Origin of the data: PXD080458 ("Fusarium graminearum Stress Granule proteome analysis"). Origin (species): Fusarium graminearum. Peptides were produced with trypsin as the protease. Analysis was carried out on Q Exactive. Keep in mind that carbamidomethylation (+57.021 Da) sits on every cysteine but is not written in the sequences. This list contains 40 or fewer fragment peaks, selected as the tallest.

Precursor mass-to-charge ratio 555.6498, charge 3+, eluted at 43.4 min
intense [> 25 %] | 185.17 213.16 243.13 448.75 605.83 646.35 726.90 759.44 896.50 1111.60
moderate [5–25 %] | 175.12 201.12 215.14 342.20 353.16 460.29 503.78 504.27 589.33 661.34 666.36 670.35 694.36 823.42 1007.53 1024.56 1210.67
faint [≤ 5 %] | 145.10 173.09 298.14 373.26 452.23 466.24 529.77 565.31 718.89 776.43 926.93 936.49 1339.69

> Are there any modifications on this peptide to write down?
No, there is none to report.

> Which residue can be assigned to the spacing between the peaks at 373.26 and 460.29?
The peaks are 87.03 apart, matching serine (S) with residue mass 87.03.

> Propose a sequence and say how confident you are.
LVLEVSQHLGESVVR - confident

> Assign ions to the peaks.
175.12 → y1
185.17 → a2
213.16 → b2
215.14 → internal LE-CO
243.13 → internal LE
342.20 → internal VLE
353.16 → internal SQH
373.26 → y3
448.75 → y8++
452.23 → internal VSQH
460.29 → y4
466.24 → internal SQHL
503.78 → y9-H2O++
504.27 → y9-NH3++
589.33 → y5
605.83 → y11++
646.35 → y6
661.34 → y12-H2O++
670.35 → y12++
726.90 → y13++
759.44 → y7
776.43 → y14++
896.50 → y8
1007.53 → y9-NH3
1024.56 → y9
1111.60 → y10
1210.67 → y11
1339.69 → y12

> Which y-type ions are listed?
y1, y3, y4, y5, y6, y7, y8, y9, y10, y11, y12, y13 and y14.